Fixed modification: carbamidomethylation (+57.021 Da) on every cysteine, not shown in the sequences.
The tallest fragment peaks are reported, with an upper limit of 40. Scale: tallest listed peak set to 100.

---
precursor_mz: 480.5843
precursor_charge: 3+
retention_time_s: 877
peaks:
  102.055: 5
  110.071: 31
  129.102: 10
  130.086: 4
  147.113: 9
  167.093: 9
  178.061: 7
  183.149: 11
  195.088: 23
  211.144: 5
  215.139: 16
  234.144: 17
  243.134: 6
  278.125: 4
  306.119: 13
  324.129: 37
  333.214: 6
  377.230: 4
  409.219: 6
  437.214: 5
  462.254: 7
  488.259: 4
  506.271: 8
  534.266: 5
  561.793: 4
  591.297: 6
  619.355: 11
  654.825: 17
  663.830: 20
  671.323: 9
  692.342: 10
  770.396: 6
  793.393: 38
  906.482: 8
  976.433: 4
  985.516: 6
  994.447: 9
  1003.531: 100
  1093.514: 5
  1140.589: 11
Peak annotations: 147.11 (y1 +K) | 234.14 (y2 +S) | 333.21 (y3 +V) | 462.25 (y4 +E) | 591.30 (y5 +E) | 692.34 (y6 +T) | 793.39 (y7 +T) | 906.48 (y8 +I) | 1003.53 (y9 +P) | 1140.59 (y10 +H) | 663.83 (y12^2 +EG) | 243.13 (b2 +IE) | 437.21 (b4 +GH) | 534.27 (b5 +P) | 129.10 (y1-H2O) | 130.09 (y1-NH3) | 985.52 (y9-H2O) | 561.79 (y10-H2O^2) | 654.83 (y12-H2O^2) | 215.14 (a2) | 409.22 (a4) | 506.27 (a5) | 167.09 (int(GH-CO)) | 183.15 (int(PI-CO)) | 195.09 (int(GH)) | 211.14 (int(PI)) | 306.12 (int(EGH-H2O)) | 324.13 (int(EGH)) | 671.32 (int(PITTEE)) | 102.06 (imm E) | 110.07 (imm H)
Likeliest peptide: IEGHPITTEEVSK
Probability: 99%
Modifications: none
Formula: C62H102N16O23
Matched intensity: 89%
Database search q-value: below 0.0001
Peptide ends: one end was not made by the enzyme

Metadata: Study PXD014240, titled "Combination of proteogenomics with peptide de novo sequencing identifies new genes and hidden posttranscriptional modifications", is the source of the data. The sample is from Sordaria macrospora. Experimental condition: strain: R19027 (wild type); genotype: wild type; genome: PRJNA391581; material: mycelium; time: 7 days; medium: BMM liquid medium; method: trypsin digestion, pH 8. The proteins underwent trypsin digestion.